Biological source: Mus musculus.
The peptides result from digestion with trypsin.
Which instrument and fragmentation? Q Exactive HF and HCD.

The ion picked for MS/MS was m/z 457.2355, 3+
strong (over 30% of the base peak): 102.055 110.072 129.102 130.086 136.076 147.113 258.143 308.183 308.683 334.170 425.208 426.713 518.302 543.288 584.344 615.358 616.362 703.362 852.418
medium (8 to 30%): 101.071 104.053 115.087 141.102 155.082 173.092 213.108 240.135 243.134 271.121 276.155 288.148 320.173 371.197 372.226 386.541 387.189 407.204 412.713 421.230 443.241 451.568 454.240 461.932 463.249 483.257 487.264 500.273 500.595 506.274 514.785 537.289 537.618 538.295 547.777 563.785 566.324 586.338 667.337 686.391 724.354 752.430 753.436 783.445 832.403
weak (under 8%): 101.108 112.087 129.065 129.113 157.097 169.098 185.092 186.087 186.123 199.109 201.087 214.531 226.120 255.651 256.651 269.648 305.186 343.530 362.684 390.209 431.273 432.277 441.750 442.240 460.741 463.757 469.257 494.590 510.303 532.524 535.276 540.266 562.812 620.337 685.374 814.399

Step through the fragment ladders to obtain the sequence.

Precursor at m/z 457.2355 and 3+, hence neutral mass 1368.685 Da.

Take water plus a proton (19.018) as the start and read the y series from the C-terminus:
y1 147.113: +128.095 = K
y2 276.155: +129.042 = E
y? 703.362: +427.207 = an open gap
y? 832.403: +129.041 = E
The gap from the last y ion to the whole peptide (MH+) is 537.29, which corresponds to an open gap

b series, N-terminal residue first, counted from a proton (1.007):
b2 288.148: +287.141 = a mass that would fit M + R, or T + W
b3 425.208: +137.060 = H
b4 538.295: +113.087 = L/I
b5 667.337: +129.042 = E
b6 724.354: +57.017 = G
b7 852.418: +128.064 = Q

The complement of y 276.155 lies 242.13 from b 852.418: a mass that would fit E + L/I, or K + N

Reading, N- to C-terminus: <287.141>HLEGQ<242.13>EK (unresolved stretches are given as masses). Read L as L or I.

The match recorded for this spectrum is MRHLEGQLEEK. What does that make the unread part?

MR accounts for the 287.141 gap (calc. 287.142).
LE accounts for the 242.13 gap (calc. 242.127).
Whole peptide: calculated 1368.682 Da, measured 1368.685.

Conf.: 99%
Identified fragments: 129.102 -> y_1-H2O, 425.208 -> b_3, 110.072 -> immonium H, 147.113 -> y_1, 102.055 -> immonium E, 130.086 -> y_1-NH3, 426.713 -> b_7 2+, 703.362 -> y_6, 258.143 -> y_2-H2O, 334.170 -> b_5 2+, 852.418 -> b_7, 288.148 -> b_2, 276.155 -> y_2, 832.403 -> y_7, 538.295 -> b_4, 213.108 -> b_3 2+, 387.189 -> y_3-H2O, 101.071 -> immonium Q, 500.273 -> y_4-H2O, 667.337 -> b_5, 483.257 -> b_8 2+, 451.568 -> precursor-NH3 3+, 104.053 -> immonium M, 407.204 -> b_3-H2O, 547.777 -> b_9 2+, 271.121 -> b_2-NH3, 724.354 -> b_6, 814.399 -> y_7-H2O, 362.684 -> b_6 2+, 269.648 -> b_4 2+, 101.108 -> immonium K, 129.113 -> immonium R, 112.087 -> immonium R-NH3
Probable second peptide in the scan: KPSASLPAPSGARK (3+), giving 431.273 -> y_4, 518.302 -> y_5, 584.344 -> b_6, 615.358 -> y_6, 686.391 -> y_7, 752.430 -> b_8, 783.445 -> y_8